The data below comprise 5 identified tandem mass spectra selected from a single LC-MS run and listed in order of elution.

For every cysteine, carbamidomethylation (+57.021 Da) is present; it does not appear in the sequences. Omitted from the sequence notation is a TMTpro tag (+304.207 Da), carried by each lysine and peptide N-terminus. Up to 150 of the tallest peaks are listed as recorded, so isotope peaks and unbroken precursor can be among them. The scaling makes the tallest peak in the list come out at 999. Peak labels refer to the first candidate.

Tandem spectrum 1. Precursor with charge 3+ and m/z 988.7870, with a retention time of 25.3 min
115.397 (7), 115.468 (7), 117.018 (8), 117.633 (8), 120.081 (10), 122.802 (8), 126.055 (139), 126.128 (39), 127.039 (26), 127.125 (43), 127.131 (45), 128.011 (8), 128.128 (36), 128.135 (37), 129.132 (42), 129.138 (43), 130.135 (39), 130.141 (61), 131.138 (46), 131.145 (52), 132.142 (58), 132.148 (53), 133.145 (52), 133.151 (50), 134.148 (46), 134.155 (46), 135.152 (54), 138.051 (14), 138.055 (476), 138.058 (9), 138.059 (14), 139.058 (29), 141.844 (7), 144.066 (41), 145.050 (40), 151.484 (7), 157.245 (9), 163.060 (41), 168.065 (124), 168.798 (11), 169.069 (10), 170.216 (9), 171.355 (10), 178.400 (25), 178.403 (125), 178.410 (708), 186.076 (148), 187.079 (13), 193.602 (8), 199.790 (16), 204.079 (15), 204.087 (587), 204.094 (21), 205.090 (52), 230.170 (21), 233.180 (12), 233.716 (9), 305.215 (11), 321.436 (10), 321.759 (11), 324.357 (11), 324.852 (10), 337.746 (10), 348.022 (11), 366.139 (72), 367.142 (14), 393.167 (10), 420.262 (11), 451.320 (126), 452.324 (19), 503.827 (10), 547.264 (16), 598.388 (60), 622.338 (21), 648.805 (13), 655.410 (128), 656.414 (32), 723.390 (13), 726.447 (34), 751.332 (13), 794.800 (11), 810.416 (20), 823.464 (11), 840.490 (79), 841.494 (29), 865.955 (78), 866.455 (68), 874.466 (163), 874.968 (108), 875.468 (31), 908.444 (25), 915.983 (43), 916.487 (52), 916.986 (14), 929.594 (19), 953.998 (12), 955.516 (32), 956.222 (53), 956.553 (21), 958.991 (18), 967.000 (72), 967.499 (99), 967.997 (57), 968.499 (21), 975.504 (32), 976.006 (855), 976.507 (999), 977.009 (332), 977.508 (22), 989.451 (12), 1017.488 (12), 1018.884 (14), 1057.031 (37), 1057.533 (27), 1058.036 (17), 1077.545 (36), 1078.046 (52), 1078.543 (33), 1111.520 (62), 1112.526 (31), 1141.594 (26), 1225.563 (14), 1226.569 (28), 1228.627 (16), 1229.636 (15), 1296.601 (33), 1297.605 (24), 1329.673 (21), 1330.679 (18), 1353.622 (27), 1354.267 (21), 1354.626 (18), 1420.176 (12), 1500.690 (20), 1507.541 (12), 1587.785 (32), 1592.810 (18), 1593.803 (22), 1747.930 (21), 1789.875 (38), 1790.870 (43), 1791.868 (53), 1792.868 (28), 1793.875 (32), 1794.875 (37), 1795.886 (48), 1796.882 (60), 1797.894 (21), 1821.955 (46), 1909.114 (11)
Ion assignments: 451.32 y1, 598.39 y2, 655.41 y3, 726.45 y4, 840.49 y5, 955.52 y6, 1141.59 y7, 1228.63 y8, 1329.67 y9, 908.44 b5, 823.46 y5-NH3, 138.06 HexNAc fragment oxonium, 144.07 HexNAc fragment oxonium, 168.07 HexNAc-2H2O oxonium, 186.08 HexNAc-H2O oxonium, 204.09 HexNAc oxonium, 366.14 HexHexNAc oxonium, 874.47 Y0++, 976.01 Y1++, 1077.55 Y2++, 1747.93 Y0, 120.08 F immonium, 305.22 whole tag, 126.13 reporter, 127.13 reporter, 127.13 reporter, 128.13 reporter, 128.14 reporter, 129.13 reporter, 129.14 reporter, 130.14 reporter, 130.14 reporter, 131.14 reporter, 131.15 reporter, 132.14 reporter, 132.15 reporter, 133.15 reporter, 133.15 reporter, 134.15 reporter, 134.16 reporter, 135.15 reporter, 139.06 HexNAc fragment oxonium isotope, 169.07 HexNAc-2H2O oxonium isotope, 187.08 HexNAc-H2O oxonium isotope, 205.09 HexNAc oxonium isotope, 367.14 HexHexNAc oxonium isotope, 452.32 y1 isotope, 656.41 y3 isotope, 841.49 y5 isotope, 874.97 Y0++ isotope, 875.47 Y0++ 2nd isotope, 976.51 Y1++ isotope, 977.01 Y1++ 2nd isotope, 977.51 Y1++ 3rd isotope, 1078.05 Y2++ isotope, 1078.54 Y2++ 2nd isotope, 1229.64 y8 isotope, 1330.68 y9 isotope
Proposed peptides: {"N(HexNAc2Hex5)TSWDNAGFK": "90%"}
Intensity explained: 65%
Taxon: Homo sapiens
Residues whose order the peaks leave open: none

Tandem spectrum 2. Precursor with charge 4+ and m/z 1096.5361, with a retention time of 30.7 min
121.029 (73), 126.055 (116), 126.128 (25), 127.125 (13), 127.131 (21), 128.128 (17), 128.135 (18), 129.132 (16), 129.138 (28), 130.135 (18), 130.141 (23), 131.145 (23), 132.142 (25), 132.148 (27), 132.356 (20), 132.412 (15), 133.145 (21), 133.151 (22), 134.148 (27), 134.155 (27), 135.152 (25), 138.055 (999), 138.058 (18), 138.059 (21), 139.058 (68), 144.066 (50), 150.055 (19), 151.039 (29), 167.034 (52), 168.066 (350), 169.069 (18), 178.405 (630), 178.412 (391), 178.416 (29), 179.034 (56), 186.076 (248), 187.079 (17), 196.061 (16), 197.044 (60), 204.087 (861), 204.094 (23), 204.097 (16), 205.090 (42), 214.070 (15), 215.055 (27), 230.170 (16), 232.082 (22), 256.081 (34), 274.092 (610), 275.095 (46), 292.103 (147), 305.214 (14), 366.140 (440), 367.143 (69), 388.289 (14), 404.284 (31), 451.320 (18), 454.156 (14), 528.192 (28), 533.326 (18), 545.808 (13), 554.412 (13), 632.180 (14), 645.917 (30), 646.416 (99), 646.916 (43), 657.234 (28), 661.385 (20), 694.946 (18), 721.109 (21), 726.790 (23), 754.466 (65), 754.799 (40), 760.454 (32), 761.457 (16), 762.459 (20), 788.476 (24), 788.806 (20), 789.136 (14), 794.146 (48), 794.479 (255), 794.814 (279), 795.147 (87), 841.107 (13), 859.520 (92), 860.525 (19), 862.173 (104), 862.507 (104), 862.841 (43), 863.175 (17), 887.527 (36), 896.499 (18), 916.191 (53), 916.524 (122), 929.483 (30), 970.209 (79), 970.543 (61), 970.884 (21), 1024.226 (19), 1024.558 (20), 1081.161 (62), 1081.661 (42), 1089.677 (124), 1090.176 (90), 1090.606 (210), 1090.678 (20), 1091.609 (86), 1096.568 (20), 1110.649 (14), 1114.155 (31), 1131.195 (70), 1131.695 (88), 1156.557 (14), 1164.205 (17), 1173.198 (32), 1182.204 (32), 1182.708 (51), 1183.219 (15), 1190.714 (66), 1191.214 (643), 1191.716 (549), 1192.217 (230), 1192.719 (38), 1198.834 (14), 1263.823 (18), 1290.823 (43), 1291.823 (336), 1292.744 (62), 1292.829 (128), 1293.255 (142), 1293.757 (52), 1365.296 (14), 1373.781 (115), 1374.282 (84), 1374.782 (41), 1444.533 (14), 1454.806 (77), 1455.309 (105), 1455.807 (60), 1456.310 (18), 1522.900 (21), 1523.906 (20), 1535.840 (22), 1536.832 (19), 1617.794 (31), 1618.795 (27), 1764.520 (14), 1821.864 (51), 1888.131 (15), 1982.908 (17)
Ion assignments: 451.32 y1, 887.53 y5, 404.28 b1, 533.33 b2, 661.39 b3, 760.45 b4, 859.52 b5, 1291.82 b6, 646.42 b6++, 694.95 b7++, 1263.82 a6, 138.06 HexNAc fragment oxonium, 144.07 HexNAc fragment oxonium, 168.07 HexNAc-2H2O oxonium, 186.08 HexNAc-H2O oxonium, 204.09 HexNAc oxonium, 274.09 NeuAc-H2O oxonium, 292.10 NeuAc oxonium, 366.14 HexHexNAc oxonium, 528.19 Hex2HexNAc oxonium, 657.23 HexHexNAcNeuAc oxonium, 726.79 Y0+++, 794.48 Y1+++, 862.17 Y2+++, 916.19 Y3+++, 970.21 Y4+++, 1024.23 Y5+++, 1089.68 Y0++, 1191.21 Y1++, 1373.78 Y3++, 1454.81 Y4++, 1535.84 Y5++, 305.21 whole tag, 126.13 reporter, 127.13 reporter, 127.13 reporter, 128.13 reporter, 128.14 reporter, 129.13 reporter, 129.14 reporter, 130.14 reporter, 130.14 reporter, 131.15 reporter, 132.14 reporter, 132.15 reporter, 133.15 reporter, 133.15 reporter, 134.15 reporter, 134.16 reporter, 135.15 reporter, 139.06 HexNAc fragment oxonium isotope, 169.07 HexNAc-2H2O oxonium isotope, 187.08 HexNAc-H2O oxonium isotope, 205.09 HexNAc oxonium isotope, 275.10 NeuAc-H2O oxonium isotope, 367.14 HexHexNAc oxonium isotope, 646.92 b6++ isotope, 761.46 b4 isotope, 794.81 Y1+++ isotope, 795.15 Y1+++ 2nd isotope, 860.53 b5 isotope, 862.51 Y2+++ isotope, 862.84 Y2+++ 2nd isotope, 863.18 Y2+++ 3rd isotope, 916.52 Y3+++ isotope, 970.54 Y4+++ isotope, 970.88 Y4+++ 2nd isotope, 1024.56 Y5+++ isotope, 1090.18 Y0++ isotope, 1090.68 Y0++ 2nd isotope, 1191.72 Y1++ isotope, 1192.22 Y1++ 2nd isotope, 1192.72 Y1++ 3rd isotope, 1292.83 b6 isotope, 1374.28 Y3++ isotope, 1374.78 Y3++ 2nd isotope, 1455.31 Y4++ isotope, 1455.81 Y4++ 2nd isotope, 1456.31 Y4++ 3rd isotope
Proposed peptides: {"VEQVVKPPQN(HexNAc4Hex5NeuAc2)K": "90%"}
Intensity explained: 72%
Taxon: Homo sapiens
Residues whose order the peaks leave open: P8-N10

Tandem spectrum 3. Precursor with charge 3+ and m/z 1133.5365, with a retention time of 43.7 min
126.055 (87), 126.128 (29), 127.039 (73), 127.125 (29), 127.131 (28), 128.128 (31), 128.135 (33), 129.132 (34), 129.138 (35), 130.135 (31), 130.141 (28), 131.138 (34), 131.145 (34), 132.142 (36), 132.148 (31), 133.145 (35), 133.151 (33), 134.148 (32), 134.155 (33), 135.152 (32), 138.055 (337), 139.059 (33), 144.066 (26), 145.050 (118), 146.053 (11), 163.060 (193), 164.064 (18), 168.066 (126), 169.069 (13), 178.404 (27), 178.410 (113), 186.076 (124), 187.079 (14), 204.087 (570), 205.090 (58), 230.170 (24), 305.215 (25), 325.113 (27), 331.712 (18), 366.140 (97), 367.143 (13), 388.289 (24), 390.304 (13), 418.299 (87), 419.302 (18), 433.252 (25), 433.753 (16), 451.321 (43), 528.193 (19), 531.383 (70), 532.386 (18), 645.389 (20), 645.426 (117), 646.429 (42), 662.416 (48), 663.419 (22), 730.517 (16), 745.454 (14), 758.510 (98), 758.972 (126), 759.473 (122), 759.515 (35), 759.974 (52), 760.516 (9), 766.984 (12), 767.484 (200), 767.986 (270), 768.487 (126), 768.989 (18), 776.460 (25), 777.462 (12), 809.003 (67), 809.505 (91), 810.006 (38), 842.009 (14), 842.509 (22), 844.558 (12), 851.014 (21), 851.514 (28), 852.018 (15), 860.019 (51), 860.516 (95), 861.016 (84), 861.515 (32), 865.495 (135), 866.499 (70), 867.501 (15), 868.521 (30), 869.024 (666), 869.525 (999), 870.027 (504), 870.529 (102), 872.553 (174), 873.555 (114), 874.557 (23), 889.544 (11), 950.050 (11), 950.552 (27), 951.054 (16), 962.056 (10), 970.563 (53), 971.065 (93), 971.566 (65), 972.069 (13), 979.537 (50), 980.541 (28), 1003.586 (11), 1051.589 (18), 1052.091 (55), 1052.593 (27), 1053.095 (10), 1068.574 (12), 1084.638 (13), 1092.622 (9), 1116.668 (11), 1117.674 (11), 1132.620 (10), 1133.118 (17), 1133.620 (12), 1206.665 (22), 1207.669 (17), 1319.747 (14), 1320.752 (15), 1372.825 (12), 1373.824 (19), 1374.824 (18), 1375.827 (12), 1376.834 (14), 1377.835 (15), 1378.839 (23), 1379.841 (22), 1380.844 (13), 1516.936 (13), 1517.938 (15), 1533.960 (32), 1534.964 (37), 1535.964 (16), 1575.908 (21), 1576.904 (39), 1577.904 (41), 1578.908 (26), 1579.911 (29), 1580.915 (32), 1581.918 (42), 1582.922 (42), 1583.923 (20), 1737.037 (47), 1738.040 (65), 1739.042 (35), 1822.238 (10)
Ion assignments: 451.32 y1, 662.42 y3, 331.71 y3++, 776.46 y4, 889.54 y5, 1003.59 y6, 1116.67 y7, 418.30 b1, 531.38 b2, 645.43 b3, 758.51 b4, 872.55 b5, 645.39 y3-NH3, 390.30 a1, 730.52 a4, 844.56 a5, 138.06 HexNAc fragment oxonium, 144.07 HexNAc fragment oxonium, 168.07 HexNAc-2H2O oxonium, 186.08 HexNAc-H2O oxonium, 204.09 HexNAc oxonium, 366.14 HexHexNAc oxonium, 528.19 Hex2HexNAc oxonium, 767.48 Y0++, 869.02 Y1++, 970.56 Y2++, 1051.59 Y3++, 1533.96 Y0, 1737.04 Y1, 305.22 whole tag, 126.13 reporter, 127.13 reporter, 127.13 reporter, 128.13 reporter, 128.14 reporter, 129.13 reporter, 129.14 reporter, 130.14 reporter, 130.14 reporter, 131.14 reporter, 131.15 reporter, 132.14 reporter, 132.15 reporter, 133.15 reporter, 133.15 reporter, 134.15 reporter, 134.16 reporter, 135.15 reporter, 139.06 HexNAc fragment oxonium isotope, 169.07 HexNAc-2H2O oxonium isotope, 187.08 HexNAc-H2O oxonium isotope, 205.09 HexNAc oxonium isotope, 367.14 HexHexNAc oxonium isotope, 419.30 b1 isotope, 532.39 b2 isotope, 646.43 b3 isotope, 663.42 y3 isotope, 759.52 b4 isotope, 760.52 b4 2nd isotope, 767.99 Y0++ isotope, 768.49 Y0++ 2nd isotope, 768.99 Y0++ 3rd isotope, 777.46 y4 isotope, 869.53 Y1++ isotope, 870.03 Y1++ 2nd isotope, 870.53 Y1++ 3rd isotope, 873.56 b5 isotope, 874.56 b5 2nd isotope, 971.07 Y2++ isotope, 971.57 Y2++ 2nd isotope, 972.07 Y2++ 3rd isotope, 1117.67 y7 isotope, 1534.96 Y0 isotope, 1535.96 Y0 2nd isotope, 1738.04 Y1 isotope, 1739.04 Y1 2nd isotope
Proposed peptides: {"LLNINPN(HexNAc2Hex9)K": "90%"}
Intensity explained: 70%
Taxon: Homo sapiens
Residues whose order the peaks leave open: P6-N7

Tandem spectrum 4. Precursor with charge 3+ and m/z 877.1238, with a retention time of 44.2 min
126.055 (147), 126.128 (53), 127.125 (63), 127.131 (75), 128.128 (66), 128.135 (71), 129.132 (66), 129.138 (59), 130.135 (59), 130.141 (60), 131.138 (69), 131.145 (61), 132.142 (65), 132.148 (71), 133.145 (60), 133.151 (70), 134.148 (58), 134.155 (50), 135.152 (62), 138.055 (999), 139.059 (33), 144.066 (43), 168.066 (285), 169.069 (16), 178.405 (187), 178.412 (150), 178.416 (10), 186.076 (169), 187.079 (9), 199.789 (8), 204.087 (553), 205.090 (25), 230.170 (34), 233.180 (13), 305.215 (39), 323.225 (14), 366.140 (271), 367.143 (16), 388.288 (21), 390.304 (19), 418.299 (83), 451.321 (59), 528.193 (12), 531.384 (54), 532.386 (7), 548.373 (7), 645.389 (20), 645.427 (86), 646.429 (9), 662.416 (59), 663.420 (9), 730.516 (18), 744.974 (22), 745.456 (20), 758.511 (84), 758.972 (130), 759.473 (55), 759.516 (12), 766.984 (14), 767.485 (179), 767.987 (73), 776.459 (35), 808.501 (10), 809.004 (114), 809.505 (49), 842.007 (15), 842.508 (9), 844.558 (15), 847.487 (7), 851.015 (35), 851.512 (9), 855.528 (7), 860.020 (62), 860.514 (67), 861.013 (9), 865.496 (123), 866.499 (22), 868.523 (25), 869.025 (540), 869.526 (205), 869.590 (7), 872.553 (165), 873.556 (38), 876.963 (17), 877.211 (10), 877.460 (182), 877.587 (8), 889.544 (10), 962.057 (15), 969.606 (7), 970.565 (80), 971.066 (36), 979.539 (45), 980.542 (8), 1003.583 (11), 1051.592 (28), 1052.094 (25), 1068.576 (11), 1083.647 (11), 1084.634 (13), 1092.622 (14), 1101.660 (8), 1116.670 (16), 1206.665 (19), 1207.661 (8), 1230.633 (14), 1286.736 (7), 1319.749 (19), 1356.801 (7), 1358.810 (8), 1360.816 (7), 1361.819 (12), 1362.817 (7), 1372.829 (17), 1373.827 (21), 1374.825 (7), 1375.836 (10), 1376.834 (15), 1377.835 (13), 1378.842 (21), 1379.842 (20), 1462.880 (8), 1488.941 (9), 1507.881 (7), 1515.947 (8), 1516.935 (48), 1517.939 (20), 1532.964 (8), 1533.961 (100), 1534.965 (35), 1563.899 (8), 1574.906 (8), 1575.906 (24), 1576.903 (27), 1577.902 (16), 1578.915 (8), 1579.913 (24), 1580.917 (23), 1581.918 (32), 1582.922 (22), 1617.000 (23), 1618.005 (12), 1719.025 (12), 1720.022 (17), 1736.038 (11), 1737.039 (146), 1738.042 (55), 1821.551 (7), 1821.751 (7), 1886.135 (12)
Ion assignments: 451.32 y1, 662.42 y3, 776.46 y4, 889.54 y5, 1003.58 y6, 1116.67 y7, 418.30 b1, 531.38 b2, 645.43 b3, 758.51 b4, 872.55 b5, 1083.65 b7, 645.39 y3-NH3, 390.30 a1, 730.52 a4, 844.56 a5, 138.06 HexNAc fragment oxonium, 144.07 HexNAc fragment oxonium, 168.07 HexNAc-2H2O oxonium, 186.08 HexNAc-H2O oxonium, 204.09 HexNAc oxonium, 366.14 HexHexNAc oxonium, 528.19 Hex2HexNAc oxonium, 767.49 Y0++, 869.03 Y1++, 970.57 Y2++, 1051.59 Y3++, 1533.96 Y0, 1737.04 Y1, 305.22 whole tag, 126.13 reporter, 127.13 reporter, 127.13 reporter, 128.13 reporter, 128.14 reporter, 129.13 reporter, 129.14 reporter, 130.14 reporter, 130.14 reporter, 131.14 reporter, 131.15 reporter, 132.14 reporter, 132.15 reporter, 133.15 reporter, 133.15 reporter, 134.15 reporter, 134.16 reporter, 135.15 reporter, 139.06 HexNAc fragment oxonium isotope, 169.07 HexNAc-2H2O oxonium isotope, 187.08 HexNAc-H2O oxonium isotope, 205.09 HexNAc oxonium isotope, 367.14 HexHexNAc oxonium isotope, 532.39 b2 isotope, 646.43 b3 isotope, 663.42 y3 isotope, 759.52 b4 isotope, 767.99 Y0++ isotope, 869.53 Y1++ isotope, 873.56 b5 isotope, 971.07 Y2++ isotope, 1052.09 Y3++ isotope, 1534.97 Y0 isotope, 1738.04 Y1 isotope
Proposed peptides: {"LLNINPN(HexNAc3Hex3)K": "90%"}
Intensity explained: 71%
Taxon: Homo sapiens
Residues whose order the peaks leave open: P6-N7

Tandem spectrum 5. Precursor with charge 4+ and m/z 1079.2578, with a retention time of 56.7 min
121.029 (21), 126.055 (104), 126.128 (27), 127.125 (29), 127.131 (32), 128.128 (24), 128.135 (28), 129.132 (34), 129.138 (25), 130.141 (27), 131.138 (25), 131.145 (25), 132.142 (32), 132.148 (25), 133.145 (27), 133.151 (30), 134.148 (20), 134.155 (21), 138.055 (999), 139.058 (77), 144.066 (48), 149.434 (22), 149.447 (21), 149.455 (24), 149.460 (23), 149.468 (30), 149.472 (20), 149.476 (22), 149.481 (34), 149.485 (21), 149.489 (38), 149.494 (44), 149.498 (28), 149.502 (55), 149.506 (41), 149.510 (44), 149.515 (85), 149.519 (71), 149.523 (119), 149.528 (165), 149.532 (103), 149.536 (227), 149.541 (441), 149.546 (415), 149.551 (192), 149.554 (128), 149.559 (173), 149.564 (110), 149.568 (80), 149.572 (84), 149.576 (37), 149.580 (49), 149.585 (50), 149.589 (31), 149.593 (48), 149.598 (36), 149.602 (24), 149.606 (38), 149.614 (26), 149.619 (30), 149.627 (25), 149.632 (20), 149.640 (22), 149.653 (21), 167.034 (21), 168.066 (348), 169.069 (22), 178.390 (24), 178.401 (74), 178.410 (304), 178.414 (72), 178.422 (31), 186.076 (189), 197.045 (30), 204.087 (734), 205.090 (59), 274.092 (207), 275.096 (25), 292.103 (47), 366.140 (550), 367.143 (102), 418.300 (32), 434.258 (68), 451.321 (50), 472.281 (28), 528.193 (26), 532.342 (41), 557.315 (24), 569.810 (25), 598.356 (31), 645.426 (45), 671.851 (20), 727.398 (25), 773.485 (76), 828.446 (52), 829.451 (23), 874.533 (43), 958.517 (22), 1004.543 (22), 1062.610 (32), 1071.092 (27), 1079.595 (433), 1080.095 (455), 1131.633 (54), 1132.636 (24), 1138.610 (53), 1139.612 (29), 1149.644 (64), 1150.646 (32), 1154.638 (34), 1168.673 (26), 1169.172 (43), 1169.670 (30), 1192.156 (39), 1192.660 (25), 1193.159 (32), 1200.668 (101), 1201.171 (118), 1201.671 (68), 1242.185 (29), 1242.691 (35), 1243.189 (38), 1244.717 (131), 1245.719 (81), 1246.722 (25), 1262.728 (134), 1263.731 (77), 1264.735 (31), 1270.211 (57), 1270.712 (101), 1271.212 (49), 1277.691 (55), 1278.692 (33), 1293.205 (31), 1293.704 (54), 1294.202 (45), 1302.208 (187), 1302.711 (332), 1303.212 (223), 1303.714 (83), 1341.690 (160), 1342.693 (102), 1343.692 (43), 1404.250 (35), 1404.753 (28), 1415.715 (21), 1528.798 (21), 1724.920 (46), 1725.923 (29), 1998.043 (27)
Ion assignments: 451.32 y1, 598.36 y2, 727.40 y3, 828.45 y4, 1138.61 y7, 569.81 y7++, 418.30 b1, 532.34 b2, 645.43 b3, 773.49 b4, 874.53 b5, 1062.61 b7, 1149.64 b8, 1262.73 b9, 1131.63 b8-H2O, 1244.72 b9-H2O, 138.06 HexNAc fragment oxonium, 144.07 HexNAc fragment oxonium, 168.07 HexNAc-2H2O oxonium, 186.08 HexNAc-H2O oxonium, 204.09 HexNAc oxonium, 274.09 NeuAc-H2O oxonium, 292.10 NeuAc oxonium, 366.14 HexHexNAc oxonium, 528.19 Hex2HexNAc oxonium, 1200.67 Y0++, 1302.21 Y1++, 126.13 reporter, 127.13 reporter, 127.13 reporter, 128.13 reporter, 128.14 reporter, 129.13 reporter, 129.14 reporter, 130.14 reporter, 131.14 reporter, 131.15 reporter, 132.14 reporter, 132.15 reporter, 133.15 reporter, 133.15 reporter, 134.15 reporter, 134.16 reporter, 139.06 HexNAc fragment oxonium isotope, 169.07 HexNAc-2H2O oxonium isotope, 205.09 HexNAc oxonium isotope, 275.10 NeuAc-H2O oxonium isotope, 367.14 HexHexNAc oxonium isotope, 829.45 y4 isotope, 1132.64 b8-H2O isotope, 1139.61 y7 isotope, 1150.65 b8 isotope, 1201.17 Y0++ isotope, 1201.67 Y0++ 2nd isotope, 1245.72 b9-H2O isotope, 1246.72 b9-H2O 2nd isotope, 1263.73 b9 isotope, 1264.74 b9 2nd isotope, 1302.71 Y1++ isotope, 1303.21 Y1++ 2nd isotope, 1303.71 Y1++ 3rd isotope
Proposed peptides: {"LNLQTSTSIPN(HexNAc4Hex5NeuAc1)VTEM(ox)K": "90%"}
Intensity explained: 49%
Taxon: Homo sapiens
Residues whose order the peaks leave open: S6-T7, P10-V12

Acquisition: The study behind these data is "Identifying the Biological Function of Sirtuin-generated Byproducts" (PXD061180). This sample is of Homo sapiens origin. Protease for the digest: trypsin. Instrument: Orbitrap Fusion Lumos; fragmentation: HCD.